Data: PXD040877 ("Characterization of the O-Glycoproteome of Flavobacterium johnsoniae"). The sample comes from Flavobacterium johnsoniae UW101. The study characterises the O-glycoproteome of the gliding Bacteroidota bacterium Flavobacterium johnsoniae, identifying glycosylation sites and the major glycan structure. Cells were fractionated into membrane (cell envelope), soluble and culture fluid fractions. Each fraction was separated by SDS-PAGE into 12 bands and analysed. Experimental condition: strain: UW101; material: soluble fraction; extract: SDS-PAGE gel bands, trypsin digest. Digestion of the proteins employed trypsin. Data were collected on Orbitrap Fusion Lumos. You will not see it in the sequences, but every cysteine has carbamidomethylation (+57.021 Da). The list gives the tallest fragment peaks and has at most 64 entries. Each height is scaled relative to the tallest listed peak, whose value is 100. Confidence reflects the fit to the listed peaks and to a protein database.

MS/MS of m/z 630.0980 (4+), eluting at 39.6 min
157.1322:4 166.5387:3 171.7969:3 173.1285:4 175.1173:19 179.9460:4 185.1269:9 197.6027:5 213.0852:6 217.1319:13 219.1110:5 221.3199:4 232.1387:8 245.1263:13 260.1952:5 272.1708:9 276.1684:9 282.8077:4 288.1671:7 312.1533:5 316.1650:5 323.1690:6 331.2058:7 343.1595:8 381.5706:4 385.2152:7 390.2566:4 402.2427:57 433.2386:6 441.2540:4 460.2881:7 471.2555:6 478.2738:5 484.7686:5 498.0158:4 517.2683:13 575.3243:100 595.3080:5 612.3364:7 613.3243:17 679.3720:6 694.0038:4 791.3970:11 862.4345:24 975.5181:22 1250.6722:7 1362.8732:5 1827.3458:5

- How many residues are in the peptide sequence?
  Residue count: 23.

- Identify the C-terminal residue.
  Arginine [R].

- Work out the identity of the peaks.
  175.1173: y1 +R
232.1387: y2 +G
331.2058: y3 +V
478.2738: y4 +F
575.3243: y5 +P
288.1671: y5^2+
791.3970: y7 +TD
862.4345: y8 +A
975.5181: y9 +I
1250.6722: y11 +FK
471.2555: b8^2+
323.1690: b3-18
679.3720: b6-18
157.1322: internal AL-28
185.1269: internal AL
213.0852: internal PD
217.1319: internal PF-28
219.1110: internal FA
245.1263: internal PF
276.1684: internal FK
312.1533: internal PDV
316.1650: internal PFA
460.2881: internal LAFK

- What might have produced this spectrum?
  KPDVKEPFAALAFKIATDPFVGR, 0.99

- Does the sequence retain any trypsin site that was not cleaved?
  Cleavage did not occur after K5 and K14; the total is 2.

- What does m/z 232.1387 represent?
  What appears at m/z 232.1387 is y2, namely the last 2 residues (GR), charge 1+.